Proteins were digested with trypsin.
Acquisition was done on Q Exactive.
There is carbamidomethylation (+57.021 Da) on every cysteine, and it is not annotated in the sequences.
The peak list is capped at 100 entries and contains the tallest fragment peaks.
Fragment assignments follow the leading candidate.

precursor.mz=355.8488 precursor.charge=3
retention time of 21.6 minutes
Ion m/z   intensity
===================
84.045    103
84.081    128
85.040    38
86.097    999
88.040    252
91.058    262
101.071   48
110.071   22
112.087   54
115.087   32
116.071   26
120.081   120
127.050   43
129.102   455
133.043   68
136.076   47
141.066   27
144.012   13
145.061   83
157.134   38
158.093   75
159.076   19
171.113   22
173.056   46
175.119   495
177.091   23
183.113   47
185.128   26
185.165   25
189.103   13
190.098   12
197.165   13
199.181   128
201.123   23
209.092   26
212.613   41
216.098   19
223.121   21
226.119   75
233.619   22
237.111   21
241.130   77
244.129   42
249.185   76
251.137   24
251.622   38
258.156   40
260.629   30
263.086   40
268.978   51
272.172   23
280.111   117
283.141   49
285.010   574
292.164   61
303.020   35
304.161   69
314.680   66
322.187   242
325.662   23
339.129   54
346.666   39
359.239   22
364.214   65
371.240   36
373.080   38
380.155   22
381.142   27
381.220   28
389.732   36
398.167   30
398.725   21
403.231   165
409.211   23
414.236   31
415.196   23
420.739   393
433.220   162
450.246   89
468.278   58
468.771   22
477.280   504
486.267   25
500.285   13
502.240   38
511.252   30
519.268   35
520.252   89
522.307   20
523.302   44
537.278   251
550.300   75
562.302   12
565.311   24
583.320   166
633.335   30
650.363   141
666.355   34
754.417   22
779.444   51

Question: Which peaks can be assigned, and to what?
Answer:
immonium L/I	86.097
y1	175.119
a1	88.040
y4	537.278
y2	322.187
y3-NH3	433.220
y5	650.363
immonium K-NH3	84.081
immonium F	120.081
immonium Q-NH3	84.045
y4-NH3	520.252
y3	450.246
a2	145.061
y1-NH3	158.093
immonium R-NH3	112.087
immonium Q	101.071
b2	173.056
y6 2+	389.732
y4-H2O	519.268
int GDKI	414.236
y5-NH3	633.335
y4-NH3 2+	260.629
b4-H2O	398.167
b5-H2O	511.252
y6-NH3 2+	381.220

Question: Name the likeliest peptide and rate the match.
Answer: DGDKISQFR (confident)